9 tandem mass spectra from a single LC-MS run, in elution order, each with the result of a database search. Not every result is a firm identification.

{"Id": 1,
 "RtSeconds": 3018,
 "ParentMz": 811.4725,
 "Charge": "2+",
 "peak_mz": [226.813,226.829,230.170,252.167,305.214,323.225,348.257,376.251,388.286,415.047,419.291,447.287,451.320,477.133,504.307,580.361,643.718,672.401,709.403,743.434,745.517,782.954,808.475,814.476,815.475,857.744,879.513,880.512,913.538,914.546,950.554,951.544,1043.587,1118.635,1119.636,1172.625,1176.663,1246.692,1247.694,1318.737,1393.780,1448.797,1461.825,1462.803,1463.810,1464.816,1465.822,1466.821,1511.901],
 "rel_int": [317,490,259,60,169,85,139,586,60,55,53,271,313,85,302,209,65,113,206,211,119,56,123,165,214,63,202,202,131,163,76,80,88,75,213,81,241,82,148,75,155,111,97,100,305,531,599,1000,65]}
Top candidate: (tmtpro)-AAGPAAAVEEK(tmtpro) 99%
Mods: a TMTpro tag on the N-terminus and a TMTpro tag on K11
Protein: Large ribosomal subunit protein bL12 (rplL, Q6MJ06)
Annotated peaks: 376.251 [b1+]; 451.320 [y1+]; 504.307 [b3+]; 447.287 [b2+]; 743.434 [b6+]; 580.361 [y2+]; 709.403 [y3+]; 880.512 [y5+ 13C]; 879.513 [y5+]; 305.214 [cleaved tag]; 814.476 [b7+]; 348.257 [a1+]; 913.538 [b8+]; 808.475 [y4+]; 672.401 [b5+]; 1246.692 [y10+]; 950.554 [y6+]; 1118.635 [y8+]; 419.291 [a2+]

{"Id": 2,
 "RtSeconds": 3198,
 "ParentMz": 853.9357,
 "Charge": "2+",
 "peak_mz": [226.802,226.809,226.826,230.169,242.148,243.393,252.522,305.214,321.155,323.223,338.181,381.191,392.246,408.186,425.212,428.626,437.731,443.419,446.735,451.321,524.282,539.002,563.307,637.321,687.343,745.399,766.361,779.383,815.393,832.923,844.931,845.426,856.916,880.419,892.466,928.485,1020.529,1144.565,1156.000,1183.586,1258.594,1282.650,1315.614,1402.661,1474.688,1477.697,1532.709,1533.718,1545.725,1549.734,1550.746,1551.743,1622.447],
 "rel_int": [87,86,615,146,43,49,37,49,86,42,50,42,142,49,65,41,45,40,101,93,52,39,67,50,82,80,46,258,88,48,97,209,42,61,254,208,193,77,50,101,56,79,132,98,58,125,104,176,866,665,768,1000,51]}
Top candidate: (tmtpro)-SGNSELQYVSYR 99%
Mods: a TMTpro tag on the N-terminus
Annotated peaks: 779.383 [b5+]; 892.466 [b6+]; 845.426 [precursor-NH3++]; 928.485 [y7+]; 1020.529 [b7+]; 392.246 [b1+]; 1315.614 [y11+]; 1183.586 [b8+]; 844.931 [precursor-H2O++]; 815.393 [y6+]; 321.155 [y2-NH3+]; 687.343 [y5+]; 1282.650 [b9+]; 1144.565 [y9+]; 563.307 [b3+]; 425.212 [y3+]; 1258.594 [y10+]; 524.282 [y4+]; 338.181 [y2+]; 408.186 [y3-NH3+]; 305.214 [cleaved tag]

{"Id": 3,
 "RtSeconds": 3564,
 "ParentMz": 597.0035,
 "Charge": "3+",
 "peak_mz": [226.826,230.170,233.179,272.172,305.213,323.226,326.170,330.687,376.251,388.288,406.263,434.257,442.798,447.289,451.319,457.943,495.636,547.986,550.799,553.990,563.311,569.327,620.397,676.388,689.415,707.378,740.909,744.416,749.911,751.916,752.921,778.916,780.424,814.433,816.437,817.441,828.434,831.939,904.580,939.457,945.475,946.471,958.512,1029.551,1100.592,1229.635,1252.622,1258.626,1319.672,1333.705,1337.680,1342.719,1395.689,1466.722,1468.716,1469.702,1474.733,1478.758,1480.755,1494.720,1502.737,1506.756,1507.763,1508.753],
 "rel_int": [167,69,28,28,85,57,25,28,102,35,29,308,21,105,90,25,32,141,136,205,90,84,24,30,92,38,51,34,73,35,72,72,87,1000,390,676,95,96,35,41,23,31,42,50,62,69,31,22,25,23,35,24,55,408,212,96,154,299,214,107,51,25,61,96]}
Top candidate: (tmtpro)-AAIEAAGGK(tmtpro)IEE with a sodium ion in place of a proton (+21.982 Da) (unlocalised) 40%; else anything else 60%
Annotated peaks: 550.799 [y8++]; 447.289 [b2+]; 376.251 [b1+]; 689.415 [b4+]; 305.213 [cleaved tag]; 1229.635 [y9+]; 1100.592 [y8+]; 1029.551 [y7+]; 958.512 [y6+]; 707.378 [y11++]; 1342.719 [y10+]

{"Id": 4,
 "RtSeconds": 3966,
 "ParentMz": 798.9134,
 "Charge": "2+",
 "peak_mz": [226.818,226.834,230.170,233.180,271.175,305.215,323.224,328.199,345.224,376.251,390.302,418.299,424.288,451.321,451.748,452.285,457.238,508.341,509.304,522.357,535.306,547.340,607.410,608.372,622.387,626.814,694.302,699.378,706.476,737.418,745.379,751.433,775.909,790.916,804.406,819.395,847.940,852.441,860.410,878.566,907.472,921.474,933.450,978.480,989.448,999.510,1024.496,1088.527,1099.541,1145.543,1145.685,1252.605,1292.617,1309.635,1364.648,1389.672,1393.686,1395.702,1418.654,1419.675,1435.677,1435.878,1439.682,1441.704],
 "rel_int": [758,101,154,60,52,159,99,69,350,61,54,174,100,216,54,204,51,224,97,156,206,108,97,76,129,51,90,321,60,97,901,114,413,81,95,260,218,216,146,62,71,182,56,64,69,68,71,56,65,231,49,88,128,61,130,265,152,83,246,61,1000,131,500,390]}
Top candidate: (tmtpro)-FGVEDGS(fo)VEGLR 85%; else anything else 15%
Mods: a TMTpro tag on the N-terminus and formylation on S7
Annotated peaks: 745.379 [y7+]; 345.224 [y3+]; 1145.543 [y11+]; 852.441 [b5+]; 452.285 [b1+]; 305.215 [cleaved tag]; 860.410 [y8+]; 424.288 [a1+]; 737.418 [b4+]; 509.304 [b2+]; 1252.605 [b9+]; 608.372 [b3+]; 1024.496 [b7+]; 328.199 [y3-NH3+]; 989.448 [y9+]; 1309.635 [b10+]; 1088.527 [y10+]; 271.175 [y2-NH3+]; 457.238 [y4-NH3+]

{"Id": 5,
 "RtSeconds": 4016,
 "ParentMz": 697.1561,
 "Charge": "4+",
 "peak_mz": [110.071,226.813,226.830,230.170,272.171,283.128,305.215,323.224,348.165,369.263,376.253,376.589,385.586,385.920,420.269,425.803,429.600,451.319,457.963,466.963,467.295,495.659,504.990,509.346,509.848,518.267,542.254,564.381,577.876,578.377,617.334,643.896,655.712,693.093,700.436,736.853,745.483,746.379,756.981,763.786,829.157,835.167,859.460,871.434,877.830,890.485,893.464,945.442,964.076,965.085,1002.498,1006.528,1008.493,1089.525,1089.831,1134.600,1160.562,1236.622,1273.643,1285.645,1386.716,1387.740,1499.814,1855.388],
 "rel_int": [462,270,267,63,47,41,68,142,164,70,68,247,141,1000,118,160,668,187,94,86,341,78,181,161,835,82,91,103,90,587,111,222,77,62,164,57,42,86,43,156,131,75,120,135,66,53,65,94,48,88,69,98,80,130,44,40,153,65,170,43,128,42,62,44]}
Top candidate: (tmtpro)-K(tmtpro)IPAHMIIIASHRPDITTY 99%
Mods: a TMTpro tag on the N-terminus and a TMTpro tag on K1
Annotated peaks: 385.920 [b5+++]; 509.848 [b4++]; 429.600 [b6+++]; 578.377 [b5++]; 110.071 [H immonium]; 467.295 [b7+++]; 643.896 [b6++]; 504.990 [b8+++]; 1273.643 [y11+]; 700.436 [b7++]; 425.803 [b2++]; 763.786 [b15+++]; 1160.562 [y10+]; 1089.525 [y9+]; 835.167 [b17+++]; 369.263 [b1++]; 1002.498 [y8+]; 305.215 [cleaved tag]; 693.093 [b13+++]; 1499.814 [y13+]; 756.981 [b8++]; 283.128 [y2+]

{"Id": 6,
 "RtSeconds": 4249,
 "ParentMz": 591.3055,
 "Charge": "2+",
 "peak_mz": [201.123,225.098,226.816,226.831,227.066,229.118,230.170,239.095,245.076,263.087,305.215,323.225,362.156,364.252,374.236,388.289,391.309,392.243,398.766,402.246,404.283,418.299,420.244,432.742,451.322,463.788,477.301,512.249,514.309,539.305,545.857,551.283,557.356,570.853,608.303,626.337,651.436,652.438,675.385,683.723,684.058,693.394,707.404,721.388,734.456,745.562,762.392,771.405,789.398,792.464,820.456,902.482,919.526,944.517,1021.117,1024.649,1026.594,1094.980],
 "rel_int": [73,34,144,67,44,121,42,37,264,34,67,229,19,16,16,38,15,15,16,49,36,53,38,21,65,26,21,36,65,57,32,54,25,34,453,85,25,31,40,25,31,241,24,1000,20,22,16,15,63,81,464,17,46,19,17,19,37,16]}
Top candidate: (tmtpro)-S(fo)MGLVVED 85%; else anything else 15%
Mods: a TMTpro tag on the N-terminus and formylation on S1
Annotated peaks: 721.388 [b4+]; 820.456 [b5+]; 608.303 [b3+]; 245.076 [y2-H2O+]; 693.394 [a4+]; 229.118 [int VE]; 792.464 [a5+]; 201.123 [int VE-CO]; 305.215 [cleaved tag]; 551.283 [b2+]; 919.526 [b6+]; 420.244 [b1+]; 263.087 [y2+]; 362.156 [y3+]; 392.243 [a1+]

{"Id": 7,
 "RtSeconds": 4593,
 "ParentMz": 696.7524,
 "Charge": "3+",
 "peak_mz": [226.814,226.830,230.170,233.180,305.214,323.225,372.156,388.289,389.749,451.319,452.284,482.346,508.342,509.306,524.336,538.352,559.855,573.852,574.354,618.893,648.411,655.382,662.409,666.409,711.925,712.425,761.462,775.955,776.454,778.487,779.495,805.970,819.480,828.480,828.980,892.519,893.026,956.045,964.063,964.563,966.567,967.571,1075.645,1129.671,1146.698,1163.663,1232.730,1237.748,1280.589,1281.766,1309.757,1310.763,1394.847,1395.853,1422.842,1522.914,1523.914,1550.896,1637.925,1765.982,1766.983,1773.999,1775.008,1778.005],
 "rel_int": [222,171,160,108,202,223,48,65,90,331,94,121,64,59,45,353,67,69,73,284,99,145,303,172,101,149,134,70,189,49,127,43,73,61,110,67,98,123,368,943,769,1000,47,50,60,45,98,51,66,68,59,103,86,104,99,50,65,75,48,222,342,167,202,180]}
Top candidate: (tmtpro)-FGLRPSLAYLQSK(tmtpro) 70%; else (tmtpro)-FGLRPSIAYLQSK(tmtpro) 30%
Annotated peaks (top candidate): 538.352 [y2+]; 451.319 [y1+]; 305.214 [cleaved tag]; 666.409 [y3+]; 712.425 [b10++ 13C]; 655.382 [b9++]; 761.462 [b4-NH3+]; 779.495 [y4+]; 1395.853 [a10+ 13C]; 1310.763 [y9+]; 711.925 [b10++]; 1422.842 [b10+]; 452.284 [b1+]; 389.749 [b4++]; 1394.847 [a10+]; 1550.896 [b11+]; 819.480 [b12++]; 574.354 [b8++ 13C]; 775.955 [b11++]; 573.852 [b8++]; 1281.766 [a9+]; 1523.914 [a11+ 13C]; 1146.698 [b8+]; 509.306 [b2+]; 1309.757 [b9+]; 1522.914 [a11+]; 1129.671 [b8-NH3+]; 778.487 [b4+]; 1637.925 [b12+]; 1075.645 [b7+]

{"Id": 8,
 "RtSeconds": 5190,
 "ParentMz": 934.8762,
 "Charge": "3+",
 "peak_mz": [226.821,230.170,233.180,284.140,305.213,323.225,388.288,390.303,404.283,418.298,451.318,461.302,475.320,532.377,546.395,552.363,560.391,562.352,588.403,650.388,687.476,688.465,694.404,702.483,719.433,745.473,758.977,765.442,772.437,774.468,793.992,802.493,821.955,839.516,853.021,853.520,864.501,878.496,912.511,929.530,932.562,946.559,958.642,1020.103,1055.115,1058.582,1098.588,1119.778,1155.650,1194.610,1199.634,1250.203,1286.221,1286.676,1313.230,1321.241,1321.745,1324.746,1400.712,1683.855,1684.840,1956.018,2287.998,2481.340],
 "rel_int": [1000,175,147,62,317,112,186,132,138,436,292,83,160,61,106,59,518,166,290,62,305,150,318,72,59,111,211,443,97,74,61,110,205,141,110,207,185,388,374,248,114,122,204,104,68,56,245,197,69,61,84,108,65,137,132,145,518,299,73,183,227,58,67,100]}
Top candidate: (tmtpro)-LGIVK(tmtpro)PWNSTWFANT(fo)K(tmtpro) 80%; else anything else 20%
Annotated peaks: 560.391 [b5++]; 765.442 [y4+]; 418.298 [b1+]; 912.511 [y5+]; 694.404 [y3+]; 305.213 [cleaved tag]; 687.476 [b4+]; 451.318 [y1+]; 588.403 [b3+]; 1098.588 [y6+]; 758.977 [b8++]; 853.520 [b10++ 13C]; 1119.778 [b5+]; 1683.855 [y11+]; 562.352 [y2-H2O+]; 475.320 [b2+]; 1286.676 [y8+]; 390.303 [a1+]; 853.021 [b10++]; 802.493 [b9++]; 1199.634 [y7+]; 1400.712 [y9+]; 702.483 [int GIVK(tmtpro)]; 1155.650 [y14-H2O++]; 1055.115 [b13++]; 284.140 [int PW]; 532.377 [int VK(tmtpro)]; 1058.582 [y12++]

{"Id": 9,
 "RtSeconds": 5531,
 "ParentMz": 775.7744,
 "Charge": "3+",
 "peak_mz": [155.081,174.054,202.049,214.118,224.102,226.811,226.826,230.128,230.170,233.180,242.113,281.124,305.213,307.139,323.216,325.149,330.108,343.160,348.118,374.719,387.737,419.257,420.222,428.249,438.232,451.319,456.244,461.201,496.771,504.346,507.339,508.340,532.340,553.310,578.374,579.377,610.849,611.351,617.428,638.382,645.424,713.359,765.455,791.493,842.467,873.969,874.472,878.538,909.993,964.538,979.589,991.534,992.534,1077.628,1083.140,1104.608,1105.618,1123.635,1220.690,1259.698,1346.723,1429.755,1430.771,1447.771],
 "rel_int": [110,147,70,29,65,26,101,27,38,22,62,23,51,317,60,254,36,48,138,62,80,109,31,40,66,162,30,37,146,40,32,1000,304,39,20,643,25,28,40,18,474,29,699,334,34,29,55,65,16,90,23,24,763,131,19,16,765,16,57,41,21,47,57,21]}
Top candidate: (tmtpro)-NLIEW(diox)LPGSTIWAGK(tmtpro) 90%
Mods: a TMTpro tag on the N-terminus, dioxidation on W5 and a TMTpro tag on K15
Annotated peaks: 508.340 [y2+]; 1105.618 [b6+]; 992.534 [b5+]; 765.455 [y4+]; 579.377 [y3+]; 645.424 [b3+]; 532.340 [b2+]; 451.319 [y1+]; 348.118 [int EW(diox)]; 1077.628 [a6+]; 155.081 [int PG]; 419.257 [b1+]; 964.538 [a5+]; 224.102 [int PGS-H2O]; 878.538 [y5+]; 242.113 [int PGS]; 374.719 [y4-NH3++]; 1220.690 [y9+]; 305.213 [cleaved tag]; 343.160 [int PGST]; 1429.755 [b10-H2O+]; 1259.698 [b8+]; 504.346 [a2+]; 617.428 [a3+]; 461.201 [int IEW(diox)]; 330.108 [int EW(diox)-H2O]; 456.244 [int PGSTI]; 611.351 [y9++ 13C]; 610.849 [y9++]; 979.589 [y6+]; 1346.723 [b9+]; 1447.771 [b10+]; 1123.635 [y8+]

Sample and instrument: The digesting enzyme was trypsin. Note that the instrument was Orbitrap Fusion Lumos.